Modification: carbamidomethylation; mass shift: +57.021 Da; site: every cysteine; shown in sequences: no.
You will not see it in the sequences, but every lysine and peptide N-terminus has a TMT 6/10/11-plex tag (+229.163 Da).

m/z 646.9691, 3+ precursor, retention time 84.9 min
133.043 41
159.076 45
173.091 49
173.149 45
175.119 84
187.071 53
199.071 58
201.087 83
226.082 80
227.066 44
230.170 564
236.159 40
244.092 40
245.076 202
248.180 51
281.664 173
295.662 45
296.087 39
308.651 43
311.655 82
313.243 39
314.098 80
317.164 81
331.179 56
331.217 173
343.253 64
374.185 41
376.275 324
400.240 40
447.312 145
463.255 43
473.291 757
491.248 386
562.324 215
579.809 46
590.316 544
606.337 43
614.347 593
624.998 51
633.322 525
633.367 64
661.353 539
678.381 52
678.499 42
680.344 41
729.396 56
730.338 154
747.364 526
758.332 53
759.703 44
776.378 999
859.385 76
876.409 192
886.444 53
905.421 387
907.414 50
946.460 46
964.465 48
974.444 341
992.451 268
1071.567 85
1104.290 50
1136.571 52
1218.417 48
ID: TCVADESAENCD[Dehydrated]K
Match confidence: 0.90
PTMs: dehydration on D12
Formula: C72[13C]8H129N19[15N]2O30S2
Theoretical neutral mass: 1937.8865 Da
Mass error: -0.5 ppm
Bonds covered: 12 of 12
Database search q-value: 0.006
Residues the ladder does not order: none
Assignments: imm C(cam) 133.04 | int(SA) 159.08 | int(AE-28) 173.09 | int(AD) 187.07 | int(AE) 201.09 | int(EN-18) 226.08 | int(DE-18) 227.07 | intact tag 230.17 | int(EN) 244.09 | int(DE) 245.08 | y3-17^2 308.65 | y3^2 317.16 | b1 331.22 | y4^2 374.19 | y1 376.28 | a2 463.26 | y2 473.29 | b2 491.25 | a3 562.32 | b3 590.32 | y3 633.32 | b4 661.35 | y4-17 730.34 | y4 747.36 | b5 776.38 | y5-17 859.39 | y5 876.41 | b6 905.42 | a7 964.47 | b7-18 974.44 | b7 992.45

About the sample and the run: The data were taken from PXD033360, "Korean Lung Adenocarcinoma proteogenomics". Material from Homo sapiens was analysed. The sample: material: lung tissue; clinical group: never-smoker lung adenocarcinoma without EGFR or ALK alteration; extract: tryptic peptides, high-pH reversed-phase fraction, global proteome; fraction: 12. Protein cleavage by trypsin. Peptides were fragmented with HCD and the spectra were recorded on Q Exactive.